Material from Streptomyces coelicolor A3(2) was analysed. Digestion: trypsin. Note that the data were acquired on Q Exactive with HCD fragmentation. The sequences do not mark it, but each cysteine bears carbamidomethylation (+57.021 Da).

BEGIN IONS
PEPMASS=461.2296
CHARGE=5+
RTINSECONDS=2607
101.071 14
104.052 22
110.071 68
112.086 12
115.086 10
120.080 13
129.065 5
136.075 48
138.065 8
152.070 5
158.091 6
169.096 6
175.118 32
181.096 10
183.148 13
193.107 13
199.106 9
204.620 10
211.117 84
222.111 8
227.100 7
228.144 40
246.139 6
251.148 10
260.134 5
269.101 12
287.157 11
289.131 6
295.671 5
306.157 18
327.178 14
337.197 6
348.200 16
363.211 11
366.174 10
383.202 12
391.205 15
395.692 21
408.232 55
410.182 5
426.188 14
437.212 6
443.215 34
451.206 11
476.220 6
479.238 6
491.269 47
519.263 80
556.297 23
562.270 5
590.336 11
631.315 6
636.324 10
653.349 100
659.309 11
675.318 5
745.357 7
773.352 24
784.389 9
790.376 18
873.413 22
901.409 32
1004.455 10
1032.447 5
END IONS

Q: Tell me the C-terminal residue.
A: Arginine [R].

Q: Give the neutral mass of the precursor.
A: A neutral mass of 2301.112 Da follows from (m/z − 1.00728) × 5.

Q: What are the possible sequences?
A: ARYQVPERFEGGQMPLHMR (0.99)

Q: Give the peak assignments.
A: 101.07 immonium Q | 104.05 immonium M | 110.07 immonium H | 112.09 immonium R-NH3 | 120.08 immonium F | 136.08 immonium Y | 158.09 y1-NH3 | 175.12 y1 | 199.11 PE-CO internal | 211.12 b2-NH3 | 222.11 y3^2 | 227.10 PE internal | 228.14 b2 | 251.15 LH internal | 260.13 b4^2 | 289.13 y2-NH3 | 306.16 y2 | 327.18 y5^2 | 348.20 PLH internal | 363.21 a3 | 383.20 b9^3 | 391.21 b3 | 426.19 y3-NH3 | 443.22 y3 | 479.24 MPLH internal | 491.27 a4 | 519.26 b4 | 556.30 y4 | 562.27 y14^3 | 636.32 y5-NH3 | 653.35 y5 | 659.31 PERFE internal | 784.39 y6

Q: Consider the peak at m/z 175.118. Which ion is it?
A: The m/z 175.118 peak is y1, meaning the last residue (R), charge 1+.

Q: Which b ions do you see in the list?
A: b2, b3, b4 and b9.

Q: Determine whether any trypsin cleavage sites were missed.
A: Yes; the enzyme missed 2, after R2 and R8.